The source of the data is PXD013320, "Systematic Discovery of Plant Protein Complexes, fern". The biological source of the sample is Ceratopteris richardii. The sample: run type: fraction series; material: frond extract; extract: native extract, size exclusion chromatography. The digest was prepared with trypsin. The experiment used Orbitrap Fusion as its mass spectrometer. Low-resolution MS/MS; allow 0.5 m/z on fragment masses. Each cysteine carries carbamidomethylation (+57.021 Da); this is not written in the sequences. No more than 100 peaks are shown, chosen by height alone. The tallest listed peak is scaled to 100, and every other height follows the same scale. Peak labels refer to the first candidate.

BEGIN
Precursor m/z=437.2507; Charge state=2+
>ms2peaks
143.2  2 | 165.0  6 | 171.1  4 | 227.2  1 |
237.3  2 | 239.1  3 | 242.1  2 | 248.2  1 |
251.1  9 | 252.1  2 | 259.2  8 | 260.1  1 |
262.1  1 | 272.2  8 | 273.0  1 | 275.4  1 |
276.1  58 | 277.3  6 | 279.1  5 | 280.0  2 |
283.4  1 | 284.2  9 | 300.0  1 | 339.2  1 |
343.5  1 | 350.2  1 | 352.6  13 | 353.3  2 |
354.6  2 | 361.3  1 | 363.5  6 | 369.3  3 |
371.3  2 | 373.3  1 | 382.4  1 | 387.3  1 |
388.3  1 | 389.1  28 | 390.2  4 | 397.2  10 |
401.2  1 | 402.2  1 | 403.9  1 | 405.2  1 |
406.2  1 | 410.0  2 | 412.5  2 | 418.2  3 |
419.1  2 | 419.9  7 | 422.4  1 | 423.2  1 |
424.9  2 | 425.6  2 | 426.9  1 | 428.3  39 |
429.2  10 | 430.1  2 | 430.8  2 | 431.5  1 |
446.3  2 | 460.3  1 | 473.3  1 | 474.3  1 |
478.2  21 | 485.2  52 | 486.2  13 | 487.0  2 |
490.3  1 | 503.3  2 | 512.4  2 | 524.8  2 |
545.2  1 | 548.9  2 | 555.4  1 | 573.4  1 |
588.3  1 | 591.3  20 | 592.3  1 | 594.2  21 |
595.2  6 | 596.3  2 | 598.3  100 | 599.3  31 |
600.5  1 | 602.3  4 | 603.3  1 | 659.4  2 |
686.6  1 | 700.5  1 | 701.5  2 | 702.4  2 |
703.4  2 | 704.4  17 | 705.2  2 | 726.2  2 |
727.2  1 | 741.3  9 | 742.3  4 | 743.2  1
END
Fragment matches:
- y6, 598.3
- b2, 276.1
- y5, 485.2
- y6 iso1, 599.3
- b3, 389.1
- b2-NH3, 259.2
- y2, 272.2
- b3 iso1, 390.2
- b6, 602.3
- b4, 446.3
- b6 iso1, 603.3
Leading candidate: FQIGGVPR
Confidence: 0.99
Also possible: none
Chemical formula: C40H64N12O10; Explained intensity: 47%; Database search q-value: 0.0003; Protein match: Cyanobacterial aminoacyl-tRNA synthetase CAAD domain-containing protein (KP509_05G101400, A0A8T2UPC5); Protein's organism: Ceratopteris richardii; Measured neutral mass: 872.487 Da; Residues the ladder does not order: F1-Q2, G5-V6, P7-R8